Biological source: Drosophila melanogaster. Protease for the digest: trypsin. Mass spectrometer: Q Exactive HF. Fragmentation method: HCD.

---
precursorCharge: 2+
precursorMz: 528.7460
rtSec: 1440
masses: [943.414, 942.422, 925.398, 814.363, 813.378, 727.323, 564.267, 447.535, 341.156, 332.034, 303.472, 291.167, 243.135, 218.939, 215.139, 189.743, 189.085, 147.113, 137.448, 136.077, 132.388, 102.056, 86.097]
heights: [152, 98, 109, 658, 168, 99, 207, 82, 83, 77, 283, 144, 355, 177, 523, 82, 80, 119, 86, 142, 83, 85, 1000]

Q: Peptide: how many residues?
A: Length: 10 residues.

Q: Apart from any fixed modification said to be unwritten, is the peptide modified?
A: Yes, specifically deamidation on Q7.

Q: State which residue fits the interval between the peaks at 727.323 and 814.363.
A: The difference is 87.040, which corresponds to serine (S), residue mass 87.032.

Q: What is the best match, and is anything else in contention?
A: IESYGSQ(+0.98)SGK (0.95)

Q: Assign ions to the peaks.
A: 86.097 is immonium L/I, 814.363 is y_8, 215.139 is a_2, 243.135 is b_2, 564.267 is y_6, 943.414 is y_9, 291.167 is y_3, 136.077 is immonium Y, 147.113 is y_1, 925.398 is y_9-H2O, 727.323 is y_7, 102.056 is immonium E

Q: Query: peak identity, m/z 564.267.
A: m/z: 564.267 | Ion: y_6 | Description: the last 6 residues (GSQSGK), charge 1+

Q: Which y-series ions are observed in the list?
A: y1, y3, y6, y7, y8 and y9.